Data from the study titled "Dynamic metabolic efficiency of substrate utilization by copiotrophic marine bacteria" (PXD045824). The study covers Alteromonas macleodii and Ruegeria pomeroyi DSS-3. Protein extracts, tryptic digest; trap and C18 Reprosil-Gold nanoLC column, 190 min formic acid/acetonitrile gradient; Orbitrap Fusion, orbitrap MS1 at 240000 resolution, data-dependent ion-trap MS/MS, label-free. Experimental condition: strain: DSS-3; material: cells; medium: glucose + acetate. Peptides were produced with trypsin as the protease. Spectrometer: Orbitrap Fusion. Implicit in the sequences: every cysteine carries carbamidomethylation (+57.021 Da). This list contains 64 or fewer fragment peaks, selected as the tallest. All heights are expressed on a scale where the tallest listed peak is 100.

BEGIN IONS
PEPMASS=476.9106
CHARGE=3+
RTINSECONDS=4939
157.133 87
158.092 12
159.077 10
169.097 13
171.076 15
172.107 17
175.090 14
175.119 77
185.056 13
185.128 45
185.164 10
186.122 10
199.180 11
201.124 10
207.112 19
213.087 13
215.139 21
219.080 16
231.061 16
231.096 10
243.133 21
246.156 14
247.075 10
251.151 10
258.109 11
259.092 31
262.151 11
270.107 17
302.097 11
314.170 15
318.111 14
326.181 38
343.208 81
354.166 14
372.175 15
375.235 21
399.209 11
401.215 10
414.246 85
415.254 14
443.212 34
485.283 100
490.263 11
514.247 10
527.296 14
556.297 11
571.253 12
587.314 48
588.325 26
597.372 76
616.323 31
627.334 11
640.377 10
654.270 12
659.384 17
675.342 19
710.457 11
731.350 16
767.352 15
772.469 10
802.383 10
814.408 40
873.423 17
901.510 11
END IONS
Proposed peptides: {"AIEEIAADMAAPAR": "high"}
Chemical formula: C60H101N17O21S
Theoretical neutral mass: 1427.7079 Da
Error: +1.5 ppm
Matched intensity: 60%
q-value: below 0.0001
Protein match: ATP-dependent DNA helicase RecG (recG, Q5LST5)
Measured neutral mass: 1427.710 Da
Stretches of unproven order: A1-I2
What each peak is:
- a2, 157.133
- y1-NH3, 158.092
- int AP, 169.097
- y3++, 172.107
- y1, 175.119
- b2, 185.128
- int IE-CO, 215.139
- int DM-CO, 219.080
- int EE-CO, 231.096
- int IE, 243.133
- y2, 246.156
- int DM, 247.075
- int AAD, 258.109
- int EE, 259.092
- b3, 314.170
- int ADM, 318.111
- y3-NH3, 326.181
- y3, 343.208
- int IEE-H2O, 354.166
- int IEE, 372.175
- y4, 414.246
- b4, 443.212
- y5, 485.283
- b5, 556.297
- y6, 616.323
- b6, 627.334
- y7, 731.350
- y8, 802.383
- y9, 873.423
Further peaks fit a co-eluting peptide: RVILDIQPDLSR [z=3] - y2 262.151, y3 375.235, y4 490.263, y5 587.314, b5 597.372, b6 710.457